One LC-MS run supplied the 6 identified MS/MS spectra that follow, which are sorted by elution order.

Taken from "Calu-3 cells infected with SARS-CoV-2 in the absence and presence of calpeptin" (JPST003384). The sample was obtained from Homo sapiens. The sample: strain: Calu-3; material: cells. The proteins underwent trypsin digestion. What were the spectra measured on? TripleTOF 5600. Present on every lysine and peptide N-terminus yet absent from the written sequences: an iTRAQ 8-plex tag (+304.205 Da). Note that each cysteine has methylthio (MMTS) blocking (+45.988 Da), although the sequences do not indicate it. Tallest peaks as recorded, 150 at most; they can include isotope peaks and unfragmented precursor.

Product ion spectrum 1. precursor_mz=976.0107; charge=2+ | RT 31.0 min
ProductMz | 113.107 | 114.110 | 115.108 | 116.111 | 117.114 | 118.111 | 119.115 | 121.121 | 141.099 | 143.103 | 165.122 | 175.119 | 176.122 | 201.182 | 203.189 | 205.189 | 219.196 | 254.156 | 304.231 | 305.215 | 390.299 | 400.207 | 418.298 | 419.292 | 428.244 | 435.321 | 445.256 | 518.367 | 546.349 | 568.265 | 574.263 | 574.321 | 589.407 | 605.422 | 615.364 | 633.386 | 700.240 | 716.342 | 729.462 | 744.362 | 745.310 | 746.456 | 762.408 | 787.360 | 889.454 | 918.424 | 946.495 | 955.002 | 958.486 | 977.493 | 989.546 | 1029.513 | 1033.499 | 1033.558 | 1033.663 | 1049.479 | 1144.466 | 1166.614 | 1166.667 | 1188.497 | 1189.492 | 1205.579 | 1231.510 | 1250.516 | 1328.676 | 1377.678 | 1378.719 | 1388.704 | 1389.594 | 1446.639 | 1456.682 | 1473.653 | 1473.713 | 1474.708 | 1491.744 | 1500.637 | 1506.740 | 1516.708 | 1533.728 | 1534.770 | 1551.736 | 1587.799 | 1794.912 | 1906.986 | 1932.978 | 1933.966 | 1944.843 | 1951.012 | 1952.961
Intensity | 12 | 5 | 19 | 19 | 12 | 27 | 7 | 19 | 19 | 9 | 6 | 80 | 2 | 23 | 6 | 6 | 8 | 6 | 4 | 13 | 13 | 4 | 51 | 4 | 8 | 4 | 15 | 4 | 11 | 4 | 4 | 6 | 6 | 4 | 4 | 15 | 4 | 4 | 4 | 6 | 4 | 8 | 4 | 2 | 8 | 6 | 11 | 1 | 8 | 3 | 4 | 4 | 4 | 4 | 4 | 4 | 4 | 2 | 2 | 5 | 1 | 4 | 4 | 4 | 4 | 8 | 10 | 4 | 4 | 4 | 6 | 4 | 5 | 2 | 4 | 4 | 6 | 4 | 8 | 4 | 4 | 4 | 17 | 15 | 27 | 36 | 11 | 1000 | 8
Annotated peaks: 113.107 [reporter], 114.110 [reporter], 115.108 [reporter], 116.111 [reporter], 117.114 [reporter], 118.111 [reporter], 119.115 [reporter], 121.121 [reporter], 175.119 [y1], 176.122 [y1 13C], 305.215 [tag ion], 390.299 [a1], 418.298 [b1], 428.244 [y3-17], 445.256 [y3], 518.367 [a2], 546.349 [b2], 615.364 [b3-18], 633.386 [b3], 746.456 [b4], 787.360 [y6-17], 918.424 [y7], 1506.740 [b11], 1516.708 [y13-17], 1533.728 [y13], 1951.012 [p]
Peptide call: LQSIGTENTEENRR, probable
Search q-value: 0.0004 | Order taken from the database: G5-E7, N8-E11, N12-R13

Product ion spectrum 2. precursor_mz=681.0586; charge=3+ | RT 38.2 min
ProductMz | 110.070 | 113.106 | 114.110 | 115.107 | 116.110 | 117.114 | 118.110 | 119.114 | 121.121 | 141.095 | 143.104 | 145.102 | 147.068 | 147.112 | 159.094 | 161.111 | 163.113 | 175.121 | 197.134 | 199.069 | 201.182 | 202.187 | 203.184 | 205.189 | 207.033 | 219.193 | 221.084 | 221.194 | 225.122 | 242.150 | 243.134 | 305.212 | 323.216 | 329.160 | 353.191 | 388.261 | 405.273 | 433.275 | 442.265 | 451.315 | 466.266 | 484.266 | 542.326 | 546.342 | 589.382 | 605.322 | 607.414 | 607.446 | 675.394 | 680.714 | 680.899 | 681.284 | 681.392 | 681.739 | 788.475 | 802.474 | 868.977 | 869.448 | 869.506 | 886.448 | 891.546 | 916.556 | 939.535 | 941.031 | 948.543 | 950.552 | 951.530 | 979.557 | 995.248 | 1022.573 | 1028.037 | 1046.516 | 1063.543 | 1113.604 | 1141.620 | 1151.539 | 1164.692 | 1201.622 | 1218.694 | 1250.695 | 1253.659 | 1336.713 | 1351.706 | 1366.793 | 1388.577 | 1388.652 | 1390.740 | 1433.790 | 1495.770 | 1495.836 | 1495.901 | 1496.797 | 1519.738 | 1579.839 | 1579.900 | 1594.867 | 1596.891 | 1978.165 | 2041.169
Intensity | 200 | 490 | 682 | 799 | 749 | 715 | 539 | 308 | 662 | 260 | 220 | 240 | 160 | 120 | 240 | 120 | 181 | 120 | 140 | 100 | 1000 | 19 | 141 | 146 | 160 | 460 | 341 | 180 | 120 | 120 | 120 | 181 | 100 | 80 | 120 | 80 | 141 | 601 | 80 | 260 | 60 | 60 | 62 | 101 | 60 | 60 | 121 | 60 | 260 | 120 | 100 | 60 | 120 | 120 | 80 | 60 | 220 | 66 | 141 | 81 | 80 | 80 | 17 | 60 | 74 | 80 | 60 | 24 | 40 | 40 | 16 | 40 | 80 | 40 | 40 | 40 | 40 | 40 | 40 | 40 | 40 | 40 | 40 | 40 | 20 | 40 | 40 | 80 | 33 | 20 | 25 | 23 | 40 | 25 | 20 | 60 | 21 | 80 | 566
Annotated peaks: 113.106 [reporter], 114.110 [reporter], 115.107 [reporter], 116.110 [reporter], 117.114 [reporter], 118.110 [reporter], 119.114 [reporter], 121.121 [reporter], 305.212 [tag ion], 405.273 [a1], 433.275 [b1], 451.315 [y1], 607.414 [y2], 675.394 [b3], 788.475 [b4], 916.556 [b5], 1366.793 [y9], 1495.836 [y10], 2041.169 [p]
Peptide call: QIEIQFAQGDRK, secure
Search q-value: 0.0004 | Order taken from the database: F6-D10

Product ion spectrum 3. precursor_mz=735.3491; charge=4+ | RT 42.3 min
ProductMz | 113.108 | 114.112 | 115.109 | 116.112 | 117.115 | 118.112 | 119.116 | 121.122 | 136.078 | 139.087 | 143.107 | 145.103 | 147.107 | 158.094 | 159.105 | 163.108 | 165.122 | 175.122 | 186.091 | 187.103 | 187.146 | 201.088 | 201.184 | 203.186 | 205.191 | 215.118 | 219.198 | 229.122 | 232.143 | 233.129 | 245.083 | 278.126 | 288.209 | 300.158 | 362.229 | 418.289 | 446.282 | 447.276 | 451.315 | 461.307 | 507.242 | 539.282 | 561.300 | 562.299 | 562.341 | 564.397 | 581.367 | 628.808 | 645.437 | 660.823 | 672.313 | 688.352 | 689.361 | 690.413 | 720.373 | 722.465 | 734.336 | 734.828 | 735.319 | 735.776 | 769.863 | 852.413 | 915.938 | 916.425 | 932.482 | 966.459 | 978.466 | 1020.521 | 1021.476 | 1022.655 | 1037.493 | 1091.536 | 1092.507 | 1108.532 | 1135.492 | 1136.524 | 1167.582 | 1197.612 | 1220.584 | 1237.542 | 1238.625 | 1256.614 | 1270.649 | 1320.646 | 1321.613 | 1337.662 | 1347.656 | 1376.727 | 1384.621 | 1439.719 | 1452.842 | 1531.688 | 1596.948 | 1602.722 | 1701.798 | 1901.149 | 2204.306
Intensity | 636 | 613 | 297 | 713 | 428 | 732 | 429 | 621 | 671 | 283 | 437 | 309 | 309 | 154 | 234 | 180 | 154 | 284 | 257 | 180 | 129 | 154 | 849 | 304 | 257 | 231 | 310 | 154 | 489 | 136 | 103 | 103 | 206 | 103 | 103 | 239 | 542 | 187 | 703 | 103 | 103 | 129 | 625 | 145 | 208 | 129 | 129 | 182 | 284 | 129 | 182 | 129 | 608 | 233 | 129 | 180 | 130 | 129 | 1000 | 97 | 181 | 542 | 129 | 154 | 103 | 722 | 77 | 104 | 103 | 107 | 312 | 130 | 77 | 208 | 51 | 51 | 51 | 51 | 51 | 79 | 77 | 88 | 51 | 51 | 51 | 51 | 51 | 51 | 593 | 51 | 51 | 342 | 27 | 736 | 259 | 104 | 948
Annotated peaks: 113.108 [reporter], 114.112 [reporter], 115.109 [reporter], 116.112 [reporter], 117.115 [reporter], 118.112 [reporter], 119.116 [reporter], 121.122 [reporter], 136.078 [immonium Y], 158.094 [y1-17], 175.122 [y1], 215.118 [y2-17], 232.143 [y2], 300.158 [int. AVE], 446.282 [y4], 561.300 [y5], 562.299 [y5 13C], 689.361 [y6], 852.413 [y7], 915.938 [b12^2], 966.459 [y8], 1037.493 [y9], 1091.536 [y10-17], 1108.532 [y10], 1384.621 [b8], 1531.688 [b9], 1602.722 [b10], 1701.798 [b11]
Peptide call: QM[+15.9949]REM[+15.9949]EENFAVEAANYQDTIGR, secure
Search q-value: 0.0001 | Order taken from the database: Q1-N8, T19-I20

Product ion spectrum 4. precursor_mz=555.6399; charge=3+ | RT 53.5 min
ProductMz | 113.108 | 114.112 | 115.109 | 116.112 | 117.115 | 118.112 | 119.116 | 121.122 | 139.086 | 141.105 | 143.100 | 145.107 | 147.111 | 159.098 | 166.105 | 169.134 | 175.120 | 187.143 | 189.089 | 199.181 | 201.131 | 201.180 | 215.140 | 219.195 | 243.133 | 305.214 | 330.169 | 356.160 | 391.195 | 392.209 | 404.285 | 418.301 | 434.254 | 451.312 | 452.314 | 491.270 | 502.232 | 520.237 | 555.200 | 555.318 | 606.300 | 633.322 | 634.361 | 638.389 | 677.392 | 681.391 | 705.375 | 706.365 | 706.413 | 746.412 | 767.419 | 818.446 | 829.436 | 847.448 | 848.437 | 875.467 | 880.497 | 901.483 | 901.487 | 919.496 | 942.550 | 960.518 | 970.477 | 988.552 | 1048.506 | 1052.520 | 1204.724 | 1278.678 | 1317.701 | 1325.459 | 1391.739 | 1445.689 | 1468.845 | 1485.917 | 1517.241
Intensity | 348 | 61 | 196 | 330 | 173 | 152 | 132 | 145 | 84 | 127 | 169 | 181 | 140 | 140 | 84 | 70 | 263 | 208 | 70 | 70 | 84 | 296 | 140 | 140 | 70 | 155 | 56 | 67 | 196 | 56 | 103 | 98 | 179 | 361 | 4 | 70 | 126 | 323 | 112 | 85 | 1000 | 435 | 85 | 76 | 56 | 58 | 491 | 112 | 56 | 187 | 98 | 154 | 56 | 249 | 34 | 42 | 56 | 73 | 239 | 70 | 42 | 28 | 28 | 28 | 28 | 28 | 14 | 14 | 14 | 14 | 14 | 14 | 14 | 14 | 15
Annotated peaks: 113.108 [reporter], 114.112 [reporter], 115.109 [reporter], 116.112 [reporter], 117.115 [reporter], 118.112 [reporter], 119.116 [reporter], 121.122 [reporter], 175.120 [y1], 187.143 [int. LT-28], 215.140 [int. LT], 243.133 [int. LE], 305.214 [tag ion], 391.195 [y3], 434.254 [b1], 491.270 [b2], 502.232 [y4-18], 520.237 [y4], 606.300 [b3], 633.322 [y5], 705.375 [b4], 746.412 [y6], 818.446 [b5], 829.436 [y7-18], 847.448 [y7], 901.487 [b6-18], 919.496 [b6], 960.518 [y8]
Peptide call: EGDVLTLLESER, secure
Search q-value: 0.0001 | Order taken from the database: S10-E11

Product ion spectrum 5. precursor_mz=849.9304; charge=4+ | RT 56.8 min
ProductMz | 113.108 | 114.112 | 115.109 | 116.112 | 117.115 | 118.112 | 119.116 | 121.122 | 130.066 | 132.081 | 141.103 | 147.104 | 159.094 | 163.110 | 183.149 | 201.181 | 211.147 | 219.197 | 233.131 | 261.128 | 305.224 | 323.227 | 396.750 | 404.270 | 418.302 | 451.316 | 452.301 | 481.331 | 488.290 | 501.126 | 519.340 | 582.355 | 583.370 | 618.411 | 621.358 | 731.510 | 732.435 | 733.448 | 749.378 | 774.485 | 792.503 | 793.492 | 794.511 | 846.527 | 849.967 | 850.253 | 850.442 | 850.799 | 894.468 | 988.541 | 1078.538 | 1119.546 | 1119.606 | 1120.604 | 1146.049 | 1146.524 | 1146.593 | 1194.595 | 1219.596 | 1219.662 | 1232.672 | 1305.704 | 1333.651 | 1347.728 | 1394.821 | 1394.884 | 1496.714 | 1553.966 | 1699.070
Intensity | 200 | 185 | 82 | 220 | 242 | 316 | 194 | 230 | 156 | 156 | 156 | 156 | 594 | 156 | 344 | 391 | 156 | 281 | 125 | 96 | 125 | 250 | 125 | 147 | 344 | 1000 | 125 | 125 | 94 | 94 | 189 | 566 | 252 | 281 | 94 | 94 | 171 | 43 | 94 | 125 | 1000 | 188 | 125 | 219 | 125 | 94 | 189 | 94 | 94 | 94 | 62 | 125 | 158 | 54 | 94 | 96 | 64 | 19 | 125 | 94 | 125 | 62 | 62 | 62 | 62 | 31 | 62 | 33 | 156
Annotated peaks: 113.108 [reporter], 114.112 [reporter], 115.109 [reporter], 116.112 [reporter], 117.115 [reporter], 118.112 [reporter], 119.116 [reporter], 121.122 [reporter], 159.094 [immonium W], 396.750 [y4^2], 418.302 [b1], 451.316 [y1], 519.340 [b2], 582.355 [y2], 618.411 [b3], 731.510 [b4], 774.485 [y4-18], 792.503 [y4], 846.527 [b5], 1146.049 [b18^2]
Peptide call: LTVIDTPGFGDHINNENCWQPIMK, probable
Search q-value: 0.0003 | Order taken from the database: T6-C18, W19-Q20, P21-I22

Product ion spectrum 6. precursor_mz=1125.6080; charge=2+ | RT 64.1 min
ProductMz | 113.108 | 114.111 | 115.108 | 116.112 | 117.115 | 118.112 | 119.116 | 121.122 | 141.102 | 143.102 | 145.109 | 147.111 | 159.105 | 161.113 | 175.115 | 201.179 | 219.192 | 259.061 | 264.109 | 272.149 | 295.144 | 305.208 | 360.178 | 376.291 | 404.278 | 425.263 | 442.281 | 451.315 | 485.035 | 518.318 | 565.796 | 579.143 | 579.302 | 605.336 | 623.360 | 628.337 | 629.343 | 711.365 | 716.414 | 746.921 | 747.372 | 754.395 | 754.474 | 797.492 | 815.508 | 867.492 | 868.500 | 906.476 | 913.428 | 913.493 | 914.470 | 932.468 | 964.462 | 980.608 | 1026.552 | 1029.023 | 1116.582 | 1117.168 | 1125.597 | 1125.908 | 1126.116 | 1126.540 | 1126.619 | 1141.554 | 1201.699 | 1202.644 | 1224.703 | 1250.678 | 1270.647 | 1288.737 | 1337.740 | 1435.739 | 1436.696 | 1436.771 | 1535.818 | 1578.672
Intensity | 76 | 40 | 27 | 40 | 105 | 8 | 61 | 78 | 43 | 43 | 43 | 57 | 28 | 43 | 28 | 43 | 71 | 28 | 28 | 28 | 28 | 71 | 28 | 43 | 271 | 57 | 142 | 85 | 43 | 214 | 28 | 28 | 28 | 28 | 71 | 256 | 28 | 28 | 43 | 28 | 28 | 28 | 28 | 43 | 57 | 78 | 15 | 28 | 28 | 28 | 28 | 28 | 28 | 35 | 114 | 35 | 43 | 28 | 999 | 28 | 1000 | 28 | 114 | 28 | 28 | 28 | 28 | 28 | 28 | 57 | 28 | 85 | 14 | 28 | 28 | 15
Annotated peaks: 113.108 [reporter], 114.111 [reporter], 115.108 [reporter], 116.112 [reporter], 117.115 [reporter], 118.112 [reporter], 119.116 [reporter], 121.122 [reporter], 175.115 [y1], 295.144 [int. FF], 376.291 [a1], 404.278 [b1], 442.281 [y4], 518.318 [b2], 628.337 [y6], 629.343 [y6 13C], 716.414 [b4], 797.492 [b5-18], 815.508 [b5], 1026.552 [y10], 1116.582 [p-18^2], 1125.597 [p^2], 1270.647 [y12-18], 1337.740 [b9], 1435.739 [y13]
Peptide call: VNPTVFFDIAVDGEPLGR, probable
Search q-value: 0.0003 | Order taken from the database: P3-T4, F6-D8, A10-D12, G13-E14, P15-G17